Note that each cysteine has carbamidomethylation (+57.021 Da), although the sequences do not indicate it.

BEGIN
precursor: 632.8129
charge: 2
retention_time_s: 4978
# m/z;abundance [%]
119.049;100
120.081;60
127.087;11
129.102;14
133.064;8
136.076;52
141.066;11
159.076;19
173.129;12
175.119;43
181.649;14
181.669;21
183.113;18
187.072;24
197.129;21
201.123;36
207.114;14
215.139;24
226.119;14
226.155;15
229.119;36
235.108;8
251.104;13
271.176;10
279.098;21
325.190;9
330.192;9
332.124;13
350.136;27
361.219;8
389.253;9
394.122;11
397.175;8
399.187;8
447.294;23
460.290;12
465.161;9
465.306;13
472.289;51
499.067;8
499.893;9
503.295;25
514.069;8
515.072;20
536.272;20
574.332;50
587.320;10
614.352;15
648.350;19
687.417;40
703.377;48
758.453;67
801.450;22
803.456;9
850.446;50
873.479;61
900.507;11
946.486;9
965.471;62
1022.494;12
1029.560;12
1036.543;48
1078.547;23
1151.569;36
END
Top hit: GELDFAESLQR
Probability: 98%
Molecular formula: C54H85N15O20; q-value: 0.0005; From protein: Phosphoserine phosphatase SerB2 (serB2, O53289); Protein positions: 219-229; Residues the ladder does not order: G1-E2, A6-E7, S8-Q10
Peak assignments: 175.119 = y1 | 503.295 = y4 | 703.377 = y6 | 850.446 = y7 | 965.471 = y8 | 1078.547 = y9 | 187.072 = b2 | 397.175 = b4-H2O | 159.076 = a2 | 120.081 = imm F
Likely also present: LDYDALNATLR, charge 2, m/z 632.83; its peaks: 229.119 = b2 | 389.253 = y3 | 460.290 = y4 | 574.332 = y5 | 687.417 = y6 | 758.453 = y7 | 873.479 = y8 | 1036.543 = y9 | 1151.569 = y10

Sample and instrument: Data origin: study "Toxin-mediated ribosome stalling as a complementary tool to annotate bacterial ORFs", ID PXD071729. Species: Mycobacterium tuberculosis H37Rv. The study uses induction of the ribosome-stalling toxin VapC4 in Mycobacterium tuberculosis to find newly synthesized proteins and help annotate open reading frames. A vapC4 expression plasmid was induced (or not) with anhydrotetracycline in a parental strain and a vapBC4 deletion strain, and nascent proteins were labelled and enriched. Proteins were proteolysed with trypsin. Instrument | Orbitrap Eclipse.